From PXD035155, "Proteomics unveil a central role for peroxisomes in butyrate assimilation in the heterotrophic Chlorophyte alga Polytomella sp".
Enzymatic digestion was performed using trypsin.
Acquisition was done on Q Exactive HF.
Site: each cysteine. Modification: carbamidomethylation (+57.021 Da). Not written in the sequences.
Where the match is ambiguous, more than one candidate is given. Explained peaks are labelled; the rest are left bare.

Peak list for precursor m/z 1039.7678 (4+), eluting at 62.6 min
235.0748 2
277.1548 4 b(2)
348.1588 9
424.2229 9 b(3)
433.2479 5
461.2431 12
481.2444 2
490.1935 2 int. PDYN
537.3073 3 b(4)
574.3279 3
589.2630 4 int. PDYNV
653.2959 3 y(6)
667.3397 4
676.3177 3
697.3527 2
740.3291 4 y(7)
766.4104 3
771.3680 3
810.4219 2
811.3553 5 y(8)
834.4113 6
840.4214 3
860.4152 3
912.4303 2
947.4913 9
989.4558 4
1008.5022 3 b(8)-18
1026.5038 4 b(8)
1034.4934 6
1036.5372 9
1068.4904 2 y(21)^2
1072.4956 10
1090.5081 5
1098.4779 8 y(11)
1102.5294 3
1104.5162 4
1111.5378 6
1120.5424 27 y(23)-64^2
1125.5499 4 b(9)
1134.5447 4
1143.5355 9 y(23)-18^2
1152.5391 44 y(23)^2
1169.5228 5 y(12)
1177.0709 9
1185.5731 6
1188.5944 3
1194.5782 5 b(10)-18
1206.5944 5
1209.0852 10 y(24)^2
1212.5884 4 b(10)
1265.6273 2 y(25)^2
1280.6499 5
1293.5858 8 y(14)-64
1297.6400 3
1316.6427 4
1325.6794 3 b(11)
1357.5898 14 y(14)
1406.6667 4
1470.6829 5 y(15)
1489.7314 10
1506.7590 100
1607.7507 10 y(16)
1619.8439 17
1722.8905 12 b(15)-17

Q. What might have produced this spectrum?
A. LYFLPDYNVSLAETIIPAAELSQHISTAGTEASGTSNM(ox)K (prob. 99%)
Apparently also in the isolation window: SM(ox)LIIPEMIGNVVSVYNGK [z=2] - b(2) 235.0748, b(3) 348.1588, b(4) 461.2431, y(4) 481.2444, b(5) 574.3279, y(6) 667.3397, y(7) 766.4104, y(10) 1036.5372, y(14) 1506.7590, y(15) 1619.8439